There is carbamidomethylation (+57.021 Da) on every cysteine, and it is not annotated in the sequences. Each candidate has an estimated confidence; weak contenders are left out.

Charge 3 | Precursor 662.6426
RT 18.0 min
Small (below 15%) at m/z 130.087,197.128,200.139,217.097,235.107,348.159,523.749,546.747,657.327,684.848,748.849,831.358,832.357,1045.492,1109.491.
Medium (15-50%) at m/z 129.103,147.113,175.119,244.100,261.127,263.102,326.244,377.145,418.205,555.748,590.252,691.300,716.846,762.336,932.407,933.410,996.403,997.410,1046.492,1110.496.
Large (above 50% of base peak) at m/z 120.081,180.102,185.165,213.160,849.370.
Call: FDNIGM(+15.99)NAM(+15.99)ANKDNASLK (low)
Fragment matches:
mz,ion
147.113,y1
748.849,y14 2+
263.102,b2
377.145,b3
129.103,y1-H2O
130.087,y1-NH3
716.846,y14-CH4SO 2+
235.107,a2
120.081,immonium F

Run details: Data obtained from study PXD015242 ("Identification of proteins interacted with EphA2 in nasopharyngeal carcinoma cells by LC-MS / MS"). The sample analysed here came from Homo sapiens. The peptides come from proteins digested with trypsin. Mass spectrometer: Q Exactive. Fragmentation method: HCD.